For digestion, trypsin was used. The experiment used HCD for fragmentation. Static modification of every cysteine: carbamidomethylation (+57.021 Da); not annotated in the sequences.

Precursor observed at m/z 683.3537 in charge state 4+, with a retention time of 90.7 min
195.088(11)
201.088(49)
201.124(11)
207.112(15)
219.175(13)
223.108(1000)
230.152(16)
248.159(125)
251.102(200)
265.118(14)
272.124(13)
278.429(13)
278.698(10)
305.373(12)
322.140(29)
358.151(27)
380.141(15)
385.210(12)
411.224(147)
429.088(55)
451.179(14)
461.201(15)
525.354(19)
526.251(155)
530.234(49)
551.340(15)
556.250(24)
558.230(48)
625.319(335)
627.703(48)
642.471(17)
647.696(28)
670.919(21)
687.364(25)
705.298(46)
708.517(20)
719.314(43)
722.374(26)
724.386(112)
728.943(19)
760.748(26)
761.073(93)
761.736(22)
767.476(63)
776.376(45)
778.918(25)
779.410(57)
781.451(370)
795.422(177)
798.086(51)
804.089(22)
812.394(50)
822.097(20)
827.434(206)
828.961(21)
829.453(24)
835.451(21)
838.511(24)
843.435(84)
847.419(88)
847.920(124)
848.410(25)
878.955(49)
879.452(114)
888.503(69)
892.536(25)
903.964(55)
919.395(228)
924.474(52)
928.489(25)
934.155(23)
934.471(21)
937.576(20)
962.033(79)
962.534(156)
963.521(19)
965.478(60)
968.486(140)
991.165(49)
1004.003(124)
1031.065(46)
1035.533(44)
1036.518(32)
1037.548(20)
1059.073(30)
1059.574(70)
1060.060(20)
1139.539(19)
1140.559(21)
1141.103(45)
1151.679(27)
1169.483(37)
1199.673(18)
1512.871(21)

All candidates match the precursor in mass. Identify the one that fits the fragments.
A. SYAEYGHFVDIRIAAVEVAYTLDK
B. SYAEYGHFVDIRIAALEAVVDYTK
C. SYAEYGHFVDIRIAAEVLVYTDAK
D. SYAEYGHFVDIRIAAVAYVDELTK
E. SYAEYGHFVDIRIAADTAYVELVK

B, i.e. SYAEYGHFVDIRIAALEAVVDYTK.

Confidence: 0.99
Peak labels:
- int. GH, 195.088
- int. AE, 201.088
- a2, 223.108
- y2-H2O, 230.152
- y2, 248.159
- b2, 251.102
- int. YT, 265.118
- b3, 322.140
- int. YGH, 358.151
- int. AALE, 385.210
- y3, 411.224
- b4, 451.179
- y4, 526.251
- y5, 625.319
- y6, 724.386
- y20+++, 760.748
- b13++, 776.376
- y14++, 781.451
- y7, 795.422
- y22+++, 827.434
- b15++, 847.419
- b15++ 13C, 847.920
- y16++, 888.503
- b16++, 903.964
- y8, 924.474
- y17++, 962.033
- y17++ 13C, 962.534
- b17++, 968.486
- b18++, 1004.003
- y9, 1037.548
- y19++, 1059.073
- y19++ 13C, 1059.574
- b10, 1169.483